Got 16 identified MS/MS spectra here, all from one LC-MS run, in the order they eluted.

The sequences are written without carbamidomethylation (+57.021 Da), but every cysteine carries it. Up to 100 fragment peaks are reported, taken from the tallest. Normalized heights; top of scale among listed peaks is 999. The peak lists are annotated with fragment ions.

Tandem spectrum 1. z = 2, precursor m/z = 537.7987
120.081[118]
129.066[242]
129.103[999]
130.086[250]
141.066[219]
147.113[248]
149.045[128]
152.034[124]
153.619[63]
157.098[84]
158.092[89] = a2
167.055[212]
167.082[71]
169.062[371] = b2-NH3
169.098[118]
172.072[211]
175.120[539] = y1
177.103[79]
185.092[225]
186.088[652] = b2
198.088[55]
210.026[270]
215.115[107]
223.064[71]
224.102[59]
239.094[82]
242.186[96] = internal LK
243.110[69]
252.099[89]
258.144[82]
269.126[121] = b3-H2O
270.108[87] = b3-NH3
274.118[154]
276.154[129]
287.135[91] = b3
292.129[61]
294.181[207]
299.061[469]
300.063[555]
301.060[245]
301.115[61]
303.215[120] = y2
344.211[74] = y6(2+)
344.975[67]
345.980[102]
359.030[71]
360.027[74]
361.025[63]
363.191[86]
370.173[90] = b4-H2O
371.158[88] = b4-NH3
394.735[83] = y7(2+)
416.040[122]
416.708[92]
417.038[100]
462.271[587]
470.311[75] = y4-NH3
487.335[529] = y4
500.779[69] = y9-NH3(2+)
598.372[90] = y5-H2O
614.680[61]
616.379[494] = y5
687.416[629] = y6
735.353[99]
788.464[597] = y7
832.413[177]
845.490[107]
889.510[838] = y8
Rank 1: GQTTAEALKR
Assignment confidence: near certain, 99%
Mass error: -0.1 ppm

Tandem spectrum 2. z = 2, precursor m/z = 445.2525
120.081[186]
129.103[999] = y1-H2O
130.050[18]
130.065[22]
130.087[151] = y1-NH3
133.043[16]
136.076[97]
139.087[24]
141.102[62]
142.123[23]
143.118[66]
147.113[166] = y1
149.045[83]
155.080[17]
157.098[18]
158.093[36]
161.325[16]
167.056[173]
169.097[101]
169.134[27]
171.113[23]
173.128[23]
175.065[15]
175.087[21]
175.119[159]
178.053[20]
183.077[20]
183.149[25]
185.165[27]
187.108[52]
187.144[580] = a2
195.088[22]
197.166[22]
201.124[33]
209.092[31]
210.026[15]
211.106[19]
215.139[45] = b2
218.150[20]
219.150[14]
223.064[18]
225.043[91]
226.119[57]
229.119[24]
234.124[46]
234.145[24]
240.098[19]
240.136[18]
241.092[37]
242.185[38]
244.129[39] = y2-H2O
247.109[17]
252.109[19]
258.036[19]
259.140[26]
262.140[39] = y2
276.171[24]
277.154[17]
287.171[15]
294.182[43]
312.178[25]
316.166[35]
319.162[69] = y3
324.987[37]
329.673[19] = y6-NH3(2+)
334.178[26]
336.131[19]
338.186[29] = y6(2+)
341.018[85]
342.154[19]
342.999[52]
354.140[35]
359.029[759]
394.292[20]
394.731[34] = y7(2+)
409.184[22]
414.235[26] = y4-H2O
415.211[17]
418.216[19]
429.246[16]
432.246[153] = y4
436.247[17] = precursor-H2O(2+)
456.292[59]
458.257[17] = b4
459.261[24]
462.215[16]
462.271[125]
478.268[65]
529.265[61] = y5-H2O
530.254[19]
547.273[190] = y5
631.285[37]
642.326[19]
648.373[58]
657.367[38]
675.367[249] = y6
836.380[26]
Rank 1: TLKDLGDK
Assignment confidence: near certain, 99%
Mass error: -1.3 ppm

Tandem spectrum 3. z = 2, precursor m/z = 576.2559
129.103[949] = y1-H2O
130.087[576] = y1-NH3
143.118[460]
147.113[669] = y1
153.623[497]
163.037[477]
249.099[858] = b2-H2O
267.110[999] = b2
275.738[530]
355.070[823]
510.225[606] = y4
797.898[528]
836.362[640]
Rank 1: HEFIDSM(ox)EK
Assignment confidence: very likely, 90%
Mass error: +0.7 ppm

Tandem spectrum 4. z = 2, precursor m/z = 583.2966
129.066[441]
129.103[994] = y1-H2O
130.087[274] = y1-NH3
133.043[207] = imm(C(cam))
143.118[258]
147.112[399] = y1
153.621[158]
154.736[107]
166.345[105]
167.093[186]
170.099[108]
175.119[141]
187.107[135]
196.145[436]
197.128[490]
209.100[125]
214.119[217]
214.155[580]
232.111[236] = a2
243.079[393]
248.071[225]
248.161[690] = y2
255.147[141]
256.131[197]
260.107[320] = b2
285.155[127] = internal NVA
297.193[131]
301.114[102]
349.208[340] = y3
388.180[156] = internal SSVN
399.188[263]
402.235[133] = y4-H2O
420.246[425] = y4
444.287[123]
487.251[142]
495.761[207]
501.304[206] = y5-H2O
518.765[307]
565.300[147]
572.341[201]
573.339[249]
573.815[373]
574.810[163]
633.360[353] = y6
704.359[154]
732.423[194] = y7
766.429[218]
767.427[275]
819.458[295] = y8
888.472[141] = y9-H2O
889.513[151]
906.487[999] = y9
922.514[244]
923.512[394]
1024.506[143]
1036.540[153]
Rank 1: VCSSVNVATTK
Assignment confidence: near certain, 99%
Mass error: -1.9 ppm

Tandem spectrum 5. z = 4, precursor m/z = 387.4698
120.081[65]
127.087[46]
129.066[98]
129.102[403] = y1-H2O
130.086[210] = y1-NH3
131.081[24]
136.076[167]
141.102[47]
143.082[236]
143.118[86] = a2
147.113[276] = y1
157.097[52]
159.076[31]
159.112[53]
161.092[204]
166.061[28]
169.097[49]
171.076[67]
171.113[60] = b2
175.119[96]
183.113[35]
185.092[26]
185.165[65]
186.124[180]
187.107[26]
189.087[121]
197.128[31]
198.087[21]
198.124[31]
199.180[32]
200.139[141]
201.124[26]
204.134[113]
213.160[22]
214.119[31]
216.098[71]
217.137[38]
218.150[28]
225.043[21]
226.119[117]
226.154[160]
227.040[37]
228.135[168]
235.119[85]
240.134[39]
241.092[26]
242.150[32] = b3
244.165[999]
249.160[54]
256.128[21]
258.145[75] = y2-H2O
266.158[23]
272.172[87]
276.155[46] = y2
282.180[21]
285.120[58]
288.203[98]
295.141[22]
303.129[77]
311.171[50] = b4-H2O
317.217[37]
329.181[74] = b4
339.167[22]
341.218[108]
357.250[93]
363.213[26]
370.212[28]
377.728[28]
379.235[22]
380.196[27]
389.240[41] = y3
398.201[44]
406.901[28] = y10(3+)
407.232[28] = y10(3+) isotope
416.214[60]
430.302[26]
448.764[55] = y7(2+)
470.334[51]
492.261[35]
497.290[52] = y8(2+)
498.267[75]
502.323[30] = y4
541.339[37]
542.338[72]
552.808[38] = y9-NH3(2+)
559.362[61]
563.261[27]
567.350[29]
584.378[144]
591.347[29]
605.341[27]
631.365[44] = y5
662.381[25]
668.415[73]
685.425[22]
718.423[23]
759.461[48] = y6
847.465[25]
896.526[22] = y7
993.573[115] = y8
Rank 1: IGASPQPHKEILEK
Assignment confidence: near certain, 99%
Mass error: -0.9 ppm

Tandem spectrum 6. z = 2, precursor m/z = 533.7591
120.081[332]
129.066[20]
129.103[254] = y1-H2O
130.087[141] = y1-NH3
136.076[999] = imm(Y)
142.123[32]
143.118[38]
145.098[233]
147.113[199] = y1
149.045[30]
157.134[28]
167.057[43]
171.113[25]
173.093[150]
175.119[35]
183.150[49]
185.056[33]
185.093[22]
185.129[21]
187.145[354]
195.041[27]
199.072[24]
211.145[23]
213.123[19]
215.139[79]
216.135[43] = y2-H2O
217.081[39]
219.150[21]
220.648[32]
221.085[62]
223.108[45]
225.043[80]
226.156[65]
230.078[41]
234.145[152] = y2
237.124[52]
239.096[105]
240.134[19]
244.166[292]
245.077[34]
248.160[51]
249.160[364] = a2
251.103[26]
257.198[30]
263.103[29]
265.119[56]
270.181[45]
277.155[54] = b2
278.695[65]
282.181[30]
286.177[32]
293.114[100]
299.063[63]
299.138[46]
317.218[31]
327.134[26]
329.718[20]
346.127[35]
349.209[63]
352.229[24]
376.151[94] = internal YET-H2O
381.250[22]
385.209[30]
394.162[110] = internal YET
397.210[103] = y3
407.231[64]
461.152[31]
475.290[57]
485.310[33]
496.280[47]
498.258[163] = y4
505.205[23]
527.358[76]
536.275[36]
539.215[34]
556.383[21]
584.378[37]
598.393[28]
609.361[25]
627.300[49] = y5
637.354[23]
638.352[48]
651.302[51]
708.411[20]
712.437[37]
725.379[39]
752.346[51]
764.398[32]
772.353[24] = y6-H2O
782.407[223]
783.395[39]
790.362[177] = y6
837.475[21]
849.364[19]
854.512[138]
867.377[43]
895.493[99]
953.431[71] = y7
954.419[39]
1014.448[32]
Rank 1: LYYETYSK
Assignment confidence: near certain, 99%
Mass error: +1.7 ppm

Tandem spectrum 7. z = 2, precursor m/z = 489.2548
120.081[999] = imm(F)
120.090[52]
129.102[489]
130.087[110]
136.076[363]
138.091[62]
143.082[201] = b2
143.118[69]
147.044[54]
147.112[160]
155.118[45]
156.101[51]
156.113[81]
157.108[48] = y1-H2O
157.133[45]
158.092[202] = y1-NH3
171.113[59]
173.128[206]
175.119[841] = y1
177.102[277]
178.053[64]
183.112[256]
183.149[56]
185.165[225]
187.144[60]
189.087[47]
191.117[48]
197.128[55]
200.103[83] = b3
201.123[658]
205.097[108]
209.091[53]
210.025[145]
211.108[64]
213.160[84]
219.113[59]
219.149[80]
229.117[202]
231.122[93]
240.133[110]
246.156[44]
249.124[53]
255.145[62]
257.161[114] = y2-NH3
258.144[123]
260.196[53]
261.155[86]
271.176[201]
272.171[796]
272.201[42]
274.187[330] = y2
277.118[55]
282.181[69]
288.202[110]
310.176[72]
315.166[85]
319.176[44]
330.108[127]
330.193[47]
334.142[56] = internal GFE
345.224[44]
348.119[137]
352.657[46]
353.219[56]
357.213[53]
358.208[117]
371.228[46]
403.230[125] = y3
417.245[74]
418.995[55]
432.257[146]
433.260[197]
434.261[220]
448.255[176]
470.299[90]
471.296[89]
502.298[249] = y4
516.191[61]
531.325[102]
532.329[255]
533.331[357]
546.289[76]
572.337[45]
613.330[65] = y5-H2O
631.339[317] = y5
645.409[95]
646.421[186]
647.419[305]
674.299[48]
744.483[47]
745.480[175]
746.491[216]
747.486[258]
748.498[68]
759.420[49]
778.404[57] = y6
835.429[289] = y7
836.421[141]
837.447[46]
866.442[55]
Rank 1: AAGFEVEVR
Assignment confidence: near certain, 99%
Mass error: -2.8 ppm

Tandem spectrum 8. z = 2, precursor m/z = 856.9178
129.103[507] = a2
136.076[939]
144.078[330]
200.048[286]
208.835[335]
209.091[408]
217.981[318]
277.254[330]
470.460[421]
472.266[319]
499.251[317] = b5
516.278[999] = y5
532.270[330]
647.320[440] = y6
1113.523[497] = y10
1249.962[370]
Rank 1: VGDNITTDHIMPSNAK
Assignment confidence: very likely, 90%
Mass error: +0.6 ppm

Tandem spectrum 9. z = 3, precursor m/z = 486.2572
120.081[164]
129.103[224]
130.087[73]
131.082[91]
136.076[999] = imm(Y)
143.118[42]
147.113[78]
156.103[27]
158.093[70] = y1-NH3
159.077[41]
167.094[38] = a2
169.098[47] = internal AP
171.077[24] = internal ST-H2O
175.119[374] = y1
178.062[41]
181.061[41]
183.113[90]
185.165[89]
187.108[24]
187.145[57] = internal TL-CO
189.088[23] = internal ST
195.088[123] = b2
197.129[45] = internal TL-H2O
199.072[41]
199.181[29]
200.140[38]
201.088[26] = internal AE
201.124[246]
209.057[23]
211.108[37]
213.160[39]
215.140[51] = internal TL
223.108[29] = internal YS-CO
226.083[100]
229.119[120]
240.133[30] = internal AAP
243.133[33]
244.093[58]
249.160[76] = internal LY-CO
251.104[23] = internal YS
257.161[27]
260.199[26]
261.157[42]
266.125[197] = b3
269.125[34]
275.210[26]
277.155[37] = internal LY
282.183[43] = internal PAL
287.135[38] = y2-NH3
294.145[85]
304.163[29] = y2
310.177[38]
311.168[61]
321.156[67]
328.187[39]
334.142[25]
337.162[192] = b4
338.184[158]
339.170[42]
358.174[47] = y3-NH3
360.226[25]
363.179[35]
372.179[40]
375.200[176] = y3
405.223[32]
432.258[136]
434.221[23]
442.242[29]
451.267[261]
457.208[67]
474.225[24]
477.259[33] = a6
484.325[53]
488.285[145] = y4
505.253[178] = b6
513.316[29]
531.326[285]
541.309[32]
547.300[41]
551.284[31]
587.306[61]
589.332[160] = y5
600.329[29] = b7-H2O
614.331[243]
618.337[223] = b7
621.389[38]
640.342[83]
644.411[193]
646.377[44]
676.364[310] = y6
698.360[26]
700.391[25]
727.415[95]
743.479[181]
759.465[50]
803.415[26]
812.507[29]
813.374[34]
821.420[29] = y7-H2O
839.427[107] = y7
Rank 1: GHAAPALYSTLAER
Assignment confidence: near certain, 99%
Mass error: +1.9 ppm

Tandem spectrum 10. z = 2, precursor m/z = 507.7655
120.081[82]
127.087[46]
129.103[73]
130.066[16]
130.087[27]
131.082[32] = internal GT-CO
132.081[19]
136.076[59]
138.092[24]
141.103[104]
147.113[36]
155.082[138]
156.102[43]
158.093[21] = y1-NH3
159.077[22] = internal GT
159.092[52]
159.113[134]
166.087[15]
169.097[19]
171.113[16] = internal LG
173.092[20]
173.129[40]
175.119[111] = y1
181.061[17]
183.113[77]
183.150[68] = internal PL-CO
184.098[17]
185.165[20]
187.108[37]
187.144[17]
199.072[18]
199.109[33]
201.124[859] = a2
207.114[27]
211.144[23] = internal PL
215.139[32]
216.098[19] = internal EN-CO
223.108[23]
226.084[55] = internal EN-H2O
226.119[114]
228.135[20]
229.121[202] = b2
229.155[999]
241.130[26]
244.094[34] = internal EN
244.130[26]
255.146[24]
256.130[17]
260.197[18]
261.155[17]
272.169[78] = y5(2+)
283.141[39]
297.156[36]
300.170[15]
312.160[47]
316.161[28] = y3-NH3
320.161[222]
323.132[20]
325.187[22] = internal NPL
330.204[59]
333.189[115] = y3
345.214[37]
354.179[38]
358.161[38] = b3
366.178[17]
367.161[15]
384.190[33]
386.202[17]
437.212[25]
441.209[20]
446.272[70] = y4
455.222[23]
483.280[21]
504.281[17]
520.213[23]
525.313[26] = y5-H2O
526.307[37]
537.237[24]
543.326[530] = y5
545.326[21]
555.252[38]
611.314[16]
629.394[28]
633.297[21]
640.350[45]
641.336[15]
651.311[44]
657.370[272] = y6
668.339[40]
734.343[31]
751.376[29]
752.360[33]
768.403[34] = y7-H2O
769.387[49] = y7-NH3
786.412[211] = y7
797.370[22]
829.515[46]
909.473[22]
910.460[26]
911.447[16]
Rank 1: DLENPLGTR
Assignment confidence: near certain, 99%
Mass error: +2.2 ppm

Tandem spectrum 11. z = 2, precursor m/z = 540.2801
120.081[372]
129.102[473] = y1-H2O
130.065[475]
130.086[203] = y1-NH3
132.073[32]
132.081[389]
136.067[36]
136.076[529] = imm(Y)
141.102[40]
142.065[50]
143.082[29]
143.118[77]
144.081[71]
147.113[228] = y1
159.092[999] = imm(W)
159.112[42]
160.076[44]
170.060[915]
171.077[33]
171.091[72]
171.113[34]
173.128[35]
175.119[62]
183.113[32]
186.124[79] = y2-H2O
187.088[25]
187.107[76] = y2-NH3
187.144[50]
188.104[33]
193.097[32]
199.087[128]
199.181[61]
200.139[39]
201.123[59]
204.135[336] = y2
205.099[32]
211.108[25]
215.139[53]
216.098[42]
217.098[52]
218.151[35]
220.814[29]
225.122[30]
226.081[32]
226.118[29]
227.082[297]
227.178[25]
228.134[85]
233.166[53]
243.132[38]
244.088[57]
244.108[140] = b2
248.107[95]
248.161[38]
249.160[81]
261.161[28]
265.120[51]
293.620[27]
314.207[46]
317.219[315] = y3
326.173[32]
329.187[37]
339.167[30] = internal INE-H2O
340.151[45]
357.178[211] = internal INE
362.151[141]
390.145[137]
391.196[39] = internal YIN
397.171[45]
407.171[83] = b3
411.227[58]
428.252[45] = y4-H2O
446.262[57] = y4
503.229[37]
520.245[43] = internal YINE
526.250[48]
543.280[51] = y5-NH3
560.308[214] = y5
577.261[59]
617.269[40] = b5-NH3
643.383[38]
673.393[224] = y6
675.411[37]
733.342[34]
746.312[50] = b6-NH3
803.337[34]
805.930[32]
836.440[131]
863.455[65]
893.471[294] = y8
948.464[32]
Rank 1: WGYINELGK
Assignment confidence: near certain, 99%
Mass error: +0.8 ppm

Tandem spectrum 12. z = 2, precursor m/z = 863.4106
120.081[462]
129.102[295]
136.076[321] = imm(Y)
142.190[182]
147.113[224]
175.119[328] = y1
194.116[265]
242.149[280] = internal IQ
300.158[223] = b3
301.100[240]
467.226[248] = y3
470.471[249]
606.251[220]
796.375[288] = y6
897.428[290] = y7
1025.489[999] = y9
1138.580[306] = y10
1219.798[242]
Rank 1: GEIQCIGATTIDEYR
Assignment confidence: near certain, 99%
Mass error: +1.6 ppm

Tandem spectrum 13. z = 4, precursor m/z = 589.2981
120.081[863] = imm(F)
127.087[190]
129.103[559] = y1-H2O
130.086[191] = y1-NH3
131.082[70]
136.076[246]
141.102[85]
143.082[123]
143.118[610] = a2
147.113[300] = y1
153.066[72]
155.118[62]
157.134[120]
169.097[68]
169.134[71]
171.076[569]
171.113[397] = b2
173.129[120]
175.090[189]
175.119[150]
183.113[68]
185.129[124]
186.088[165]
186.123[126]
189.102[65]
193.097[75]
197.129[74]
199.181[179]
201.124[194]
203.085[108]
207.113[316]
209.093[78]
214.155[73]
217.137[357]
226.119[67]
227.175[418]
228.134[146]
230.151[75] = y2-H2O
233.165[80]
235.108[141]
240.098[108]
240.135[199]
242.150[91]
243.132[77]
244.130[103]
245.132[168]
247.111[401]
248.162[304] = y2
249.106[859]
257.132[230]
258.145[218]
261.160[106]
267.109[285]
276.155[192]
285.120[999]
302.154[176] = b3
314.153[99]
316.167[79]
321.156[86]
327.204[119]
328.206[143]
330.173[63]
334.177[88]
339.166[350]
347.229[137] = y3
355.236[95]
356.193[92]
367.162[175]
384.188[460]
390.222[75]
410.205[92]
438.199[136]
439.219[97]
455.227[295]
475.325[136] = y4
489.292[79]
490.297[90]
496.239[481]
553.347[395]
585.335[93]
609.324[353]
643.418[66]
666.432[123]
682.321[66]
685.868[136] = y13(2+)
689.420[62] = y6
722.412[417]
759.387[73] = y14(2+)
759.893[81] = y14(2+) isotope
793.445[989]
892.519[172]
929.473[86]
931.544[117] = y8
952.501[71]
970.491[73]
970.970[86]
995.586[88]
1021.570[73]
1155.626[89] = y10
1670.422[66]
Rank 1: VAMLSFSTM(ox)GSASHELVDKVTK
Assignment confidence: near certain, 99%
Mass error: -1.0 ppm

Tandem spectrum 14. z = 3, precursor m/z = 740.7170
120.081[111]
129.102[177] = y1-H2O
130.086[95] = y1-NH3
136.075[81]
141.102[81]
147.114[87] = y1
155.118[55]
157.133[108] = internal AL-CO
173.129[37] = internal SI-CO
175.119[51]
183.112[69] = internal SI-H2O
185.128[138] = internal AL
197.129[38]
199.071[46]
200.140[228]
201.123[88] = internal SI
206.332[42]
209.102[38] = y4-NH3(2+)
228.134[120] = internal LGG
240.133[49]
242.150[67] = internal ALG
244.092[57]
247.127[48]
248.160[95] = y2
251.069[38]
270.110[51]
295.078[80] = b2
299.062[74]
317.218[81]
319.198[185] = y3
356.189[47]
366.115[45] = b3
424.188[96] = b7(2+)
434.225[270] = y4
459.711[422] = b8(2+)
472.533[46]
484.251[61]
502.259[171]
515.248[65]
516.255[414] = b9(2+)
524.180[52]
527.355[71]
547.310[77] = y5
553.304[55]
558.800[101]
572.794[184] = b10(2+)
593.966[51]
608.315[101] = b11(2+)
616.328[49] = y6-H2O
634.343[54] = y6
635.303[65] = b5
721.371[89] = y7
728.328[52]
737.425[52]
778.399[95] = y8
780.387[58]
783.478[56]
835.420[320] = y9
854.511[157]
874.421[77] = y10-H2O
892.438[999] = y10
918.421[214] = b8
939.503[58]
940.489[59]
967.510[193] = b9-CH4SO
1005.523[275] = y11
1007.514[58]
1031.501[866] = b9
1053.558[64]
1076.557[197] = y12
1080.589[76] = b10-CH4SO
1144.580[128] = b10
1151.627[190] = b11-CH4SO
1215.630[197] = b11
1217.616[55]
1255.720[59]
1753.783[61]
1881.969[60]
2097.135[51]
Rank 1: M(ox)M(ox)ALRPDALIALGGGSSIDATK
Assignment confidence: near certain, 99%
Mass error: +0.1 ppm

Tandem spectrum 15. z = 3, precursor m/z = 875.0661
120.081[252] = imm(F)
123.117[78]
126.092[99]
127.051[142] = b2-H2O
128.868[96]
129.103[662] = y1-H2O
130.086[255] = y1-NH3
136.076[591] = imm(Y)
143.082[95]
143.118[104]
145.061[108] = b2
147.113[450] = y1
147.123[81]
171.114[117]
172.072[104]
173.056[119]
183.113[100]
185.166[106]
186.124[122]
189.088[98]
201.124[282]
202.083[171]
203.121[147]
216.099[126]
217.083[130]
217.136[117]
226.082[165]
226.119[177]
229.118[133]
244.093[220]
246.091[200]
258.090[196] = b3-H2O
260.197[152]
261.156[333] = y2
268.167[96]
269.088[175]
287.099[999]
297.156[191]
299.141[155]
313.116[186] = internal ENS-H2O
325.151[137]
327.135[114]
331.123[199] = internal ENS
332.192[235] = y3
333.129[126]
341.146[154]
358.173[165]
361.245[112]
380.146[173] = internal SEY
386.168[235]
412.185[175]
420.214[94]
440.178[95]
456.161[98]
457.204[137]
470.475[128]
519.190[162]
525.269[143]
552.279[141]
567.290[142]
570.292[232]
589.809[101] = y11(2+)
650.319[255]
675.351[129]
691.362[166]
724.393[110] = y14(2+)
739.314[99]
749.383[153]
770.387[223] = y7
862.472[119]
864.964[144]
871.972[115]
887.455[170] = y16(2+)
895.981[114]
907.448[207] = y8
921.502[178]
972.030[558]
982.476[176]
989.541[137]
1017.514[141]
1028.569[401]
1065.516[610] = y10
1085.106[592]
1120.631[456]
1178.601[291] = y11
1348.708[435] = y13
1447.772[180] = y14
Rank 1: GSMDENSEYYVGLIGTHGFAYANK
Assignment confidence: very likely, 90%
Mass error: +2.6 ppm

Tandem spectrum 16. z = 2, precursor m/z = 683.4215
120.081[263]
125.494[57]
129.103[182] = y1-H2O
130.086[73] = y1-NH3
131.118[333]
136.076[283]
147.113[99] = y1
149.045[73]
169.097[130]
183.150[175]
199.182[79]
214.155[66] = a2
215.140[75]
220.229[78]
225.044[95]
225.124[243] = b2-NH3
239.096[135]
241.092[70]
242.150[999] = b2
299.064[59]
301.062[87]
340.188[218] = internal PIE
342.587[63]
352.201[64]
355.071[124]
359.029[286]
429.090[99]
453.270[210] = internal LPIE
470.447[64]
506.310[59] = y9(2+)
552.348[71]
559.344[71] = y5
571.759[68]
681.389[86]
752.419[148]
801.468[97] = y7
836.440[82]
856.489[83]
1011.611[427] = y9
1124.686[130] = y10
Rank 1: LQLPIEIVEAIK
Assignment confidence: very likely, 90%
Mass error: +0.4 ppm

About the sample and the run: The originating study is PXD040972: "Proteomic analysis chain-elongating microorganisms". Recorded for this sample: organism: Clostridium kluyveri-dominated enrichment culture; material: cell pellet; medium: mineral medium. The sample was digested using trypsin. The mass spectrometer used was Q Exactive, with HCD as the fragmentation method.